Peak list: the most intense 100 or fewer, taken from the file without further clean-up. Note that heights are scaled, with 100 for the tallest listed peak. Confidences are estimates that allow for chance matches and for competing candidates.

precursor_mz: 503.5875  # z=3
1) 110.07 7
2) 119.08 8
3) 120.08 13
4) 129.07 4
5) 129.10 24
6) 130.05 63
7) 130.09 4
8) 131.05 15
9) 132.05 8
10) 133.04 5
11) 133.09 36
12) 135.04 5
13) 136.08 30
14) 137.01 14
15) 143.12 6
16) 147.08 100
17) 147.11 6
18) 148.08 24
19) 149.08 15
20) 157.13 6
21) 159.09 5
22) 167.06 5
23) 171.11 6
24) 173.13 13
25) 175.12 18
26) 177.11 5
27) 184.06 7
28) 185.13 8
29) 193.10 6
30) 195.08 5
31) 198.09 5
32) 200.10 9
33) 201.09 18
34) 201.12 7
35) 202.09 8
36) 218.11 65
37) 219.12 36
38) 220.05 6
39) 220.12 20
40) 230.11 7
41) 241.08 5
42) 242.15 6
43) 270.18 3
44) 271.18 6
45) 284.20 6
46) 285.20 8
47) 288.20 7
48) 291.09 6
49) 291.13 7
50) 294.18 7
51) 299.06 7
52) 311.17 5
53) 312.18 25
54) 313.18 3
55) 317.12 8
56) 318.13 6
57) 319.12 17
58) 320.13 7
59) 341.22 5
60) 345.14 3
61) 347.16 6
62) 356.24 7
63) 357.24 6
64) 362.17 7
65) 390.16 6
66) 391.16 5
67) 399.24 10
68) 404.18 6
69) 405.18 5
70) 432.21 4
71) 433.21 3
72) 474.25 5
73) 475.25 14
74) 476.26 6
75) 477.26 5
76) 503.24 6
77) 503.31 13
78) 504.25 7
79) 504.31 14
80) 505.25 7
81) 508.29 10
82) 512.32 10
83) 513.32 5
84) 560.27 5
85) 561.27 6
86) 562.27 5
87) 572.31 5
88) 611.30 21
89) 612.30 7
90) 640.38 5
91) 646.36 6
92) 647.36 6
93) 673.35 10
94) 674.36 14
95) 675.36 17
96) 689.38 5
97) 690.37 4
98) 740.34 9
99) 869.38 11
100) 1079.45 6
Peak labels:
175.12 y1
288.20 y2
508.29 y4
611.30 y5
740.34 y6
869.38 y7
399.24 b4
512.32 b5
640.38 b6
271.18 y2-NH3
311.17 b3-NH3
312.18 b6-NH3²⁺
136.08 Y immonium
513.32 b5 13C
612.30 y5 13C
Sequence: KAQALQEECGYLR, 99%
Modifications: none
Chemical formula: C64H105N19O21S
Neutral mass: 1507.741 Da

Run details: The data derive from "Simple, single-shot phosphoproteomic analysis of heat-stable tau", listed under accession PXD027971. Species in the dataset: Macaca mulatta and Rattus norvegicus. Recorded for this sample: material: dorsolateral prefrontal cortex; time: 28.6 years of age; age group: aged; extract: heat-stable fraction, total lysate (unenriched). Protease used: trypsin. The instrument used was Q Exactive.